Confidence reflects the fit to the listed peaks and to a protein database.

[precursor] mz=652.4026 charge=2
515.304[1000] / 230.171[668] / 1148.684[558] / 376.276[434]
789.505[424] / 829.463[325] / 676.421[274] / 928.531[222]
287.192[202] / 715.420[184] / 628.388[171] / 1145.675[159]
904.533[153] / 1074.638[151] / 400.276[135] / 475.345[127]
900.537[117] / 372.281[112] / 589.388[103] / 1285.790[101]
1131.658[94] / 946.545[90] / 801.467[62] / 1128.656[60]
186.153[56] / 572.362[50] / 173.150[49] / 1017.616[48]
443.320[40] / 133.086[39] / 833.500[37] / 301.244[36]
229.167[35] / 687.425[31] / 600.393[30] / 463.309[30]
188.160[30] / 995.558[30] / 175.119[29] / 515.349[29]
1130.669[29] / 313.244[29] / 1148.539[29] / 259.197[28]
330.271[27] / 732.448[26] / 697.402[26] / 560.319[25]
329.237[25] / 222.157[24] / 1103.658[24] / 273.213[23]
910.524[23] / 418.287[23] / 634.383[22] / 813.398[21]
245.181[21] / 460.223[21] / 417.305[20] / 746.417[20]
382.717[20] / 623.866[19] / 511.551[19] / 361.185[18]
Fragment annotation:
y1: 376.28
y2: 475.35
y3: 589.39
y4: 676.42
y5: 789.51
y6: 904.53
y7: 1017.62
b1: 287.19
b2: 400.28
b3: 515.30
b4: 628.39
b5: 715.42
b6: 829.46
b7: 928.53
y3-NH3: 572.36
b5-H2O: 697.40
b7-H2O: 910.52
a1: 259.20
a2: 372.28
a4: 600.39
a5: 687.43
a6: 801.47
a7: 900.54
intact tag: 230.17
Interpretation: [+229.1629]-GLDISNVK[+229.1629] (confident, 99%)
PTMs: a TMT 6/10/11-plex tag on the N-terminus and a TMT 6/10/11-plex tag on K8
Molecular formula: C52[13C]8H104N12[15N]2O17
Theoretical neutral mass: 1302.7913 Da
Cleavages seen: 7 of 7
Order taken from the database: none

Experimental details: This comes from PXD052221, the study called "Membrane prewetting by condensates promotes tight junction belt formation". The sample under study is from Canis lupus familiaris. Proteins were digested with trypsin. Mass spectrometer: Orbitrap Fusion Lumos.